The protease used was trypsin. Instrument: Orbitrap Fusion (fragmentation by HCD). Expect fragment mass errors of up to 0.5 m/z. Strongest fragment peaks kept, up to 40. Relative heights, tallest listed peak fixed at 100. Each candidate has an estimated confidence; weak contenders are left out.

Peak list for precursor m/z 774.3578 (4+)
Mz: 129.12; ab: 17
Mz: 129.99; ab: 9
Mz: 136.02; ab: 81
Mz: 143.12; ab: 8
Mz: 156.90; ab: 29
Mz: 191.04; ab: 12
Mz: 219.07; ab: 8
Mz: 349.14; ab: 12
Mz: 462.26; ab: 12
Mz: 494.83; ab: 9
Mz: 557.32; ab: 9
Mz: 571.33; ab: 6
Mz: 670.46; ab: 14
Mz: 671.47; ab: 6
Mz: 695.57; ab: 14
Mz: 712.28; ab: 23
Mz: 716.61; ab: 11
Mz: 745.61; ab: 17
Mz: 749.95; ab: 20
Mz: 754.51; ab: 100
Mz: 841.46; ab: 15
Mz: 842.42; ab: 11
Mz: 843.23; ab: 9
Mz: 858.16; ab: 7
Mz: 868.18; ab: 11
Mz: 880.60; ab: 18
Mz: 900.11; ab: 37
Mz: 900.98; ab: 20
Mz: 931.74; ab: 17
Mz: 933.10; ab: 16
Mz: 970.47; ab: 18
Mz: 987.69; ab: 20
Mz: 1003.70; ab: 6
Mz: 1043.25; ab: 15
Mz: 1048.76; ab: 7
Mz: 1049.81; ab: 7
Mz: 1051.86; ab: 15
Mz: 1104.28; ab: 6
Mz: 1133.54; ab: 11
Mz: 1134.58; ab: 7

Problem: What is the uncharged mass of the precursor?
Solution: 3093.402 Da. Working: subtract the proton mass 1.00728 from the m/z, then multiply by 4.

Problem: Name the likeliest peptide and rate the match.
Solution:
1. KEDALLYQSKDYNDDYYEESYLTTK | very high, 99%

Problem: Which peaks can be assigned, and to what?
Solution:
mz,ion
349.14,y3 +TTK
462.26,y4 +L
712.28,y6 +SY
841.46,y7 +E
970.47,y8 +E
1133.54,y9 +Y
557.32,b5
670.46,b6 +L
900.11,b15++
129.12,y1-H2O
136.02,immonium Y
671.47,b6 13C
1134.58,y9 13C